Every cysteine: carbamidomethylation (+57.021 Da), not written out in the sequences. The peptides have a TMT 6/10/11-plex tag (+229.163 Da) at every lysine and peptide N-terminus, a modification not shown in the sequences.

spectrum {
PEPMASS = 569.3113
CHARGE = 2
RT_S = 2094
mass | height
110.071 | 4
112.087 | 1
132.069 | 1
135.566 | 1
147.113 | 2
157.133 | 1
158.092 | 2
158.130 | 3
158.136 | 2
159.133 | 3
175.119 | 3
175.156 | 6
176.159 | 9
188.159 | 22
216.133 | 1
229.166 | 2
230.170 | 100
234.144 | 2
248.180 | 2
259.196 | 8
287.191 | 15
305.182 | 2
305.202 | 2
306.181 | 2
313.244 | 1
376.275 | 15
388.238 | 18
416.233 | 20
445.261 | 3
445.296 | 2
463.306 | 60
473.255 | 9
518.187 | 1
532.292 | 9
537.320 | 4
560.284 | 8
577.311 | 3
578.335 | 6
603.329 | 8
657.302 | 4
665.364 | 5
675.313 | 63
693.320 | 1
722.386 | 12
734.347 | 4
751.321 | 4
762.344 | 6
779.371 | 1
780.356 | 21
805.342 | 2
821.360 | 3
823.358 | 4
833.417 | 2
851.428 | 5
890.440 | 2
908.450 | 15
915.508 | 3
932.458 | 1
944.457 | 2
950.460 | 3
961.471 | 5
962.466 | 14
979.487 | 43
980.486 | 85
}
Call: GEGSDSK
Confidence: 99%
Formula: C41[13C]8H82N10[15N]2O18 | Calculated monoisotopic mass: 1136.6079 Da | Mass error: +0.1 ppm | Share of listed intensity explained: 55% | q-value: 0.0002 | Protein: La-related protein 1 (LARP1, Q6PKG0) | Species: Homo sapiens | Precursor neutral mass: 1136.608 Da
Matched peaks:
cleaved tag	230.170
a1	259.196
b1	287.191
y1	376.275
a2	388.238
b2	416.233
a3	445.261
y2-18	445.296
y2	463.306
b3	473.255
a4	532.292
b4	560.284
y3	578.335
b5-18	657.302
y4	665.364
b5	675.313
y5	722.386
a6	734.347
b6	762.344
y6-18	833.417
y6	851.428

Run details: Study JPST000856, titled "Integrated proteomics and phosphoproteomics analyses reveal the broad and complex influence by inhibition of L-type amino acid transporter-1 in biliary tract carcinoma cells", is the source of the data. In terms of species, the sample is from Homo sapiens. Sample details: strain: KKU-100; material: biliary tract cancer cells; extract: whole proteome. Protein digestion was performed with trypsin. Acquisition instrument: Q Exactive.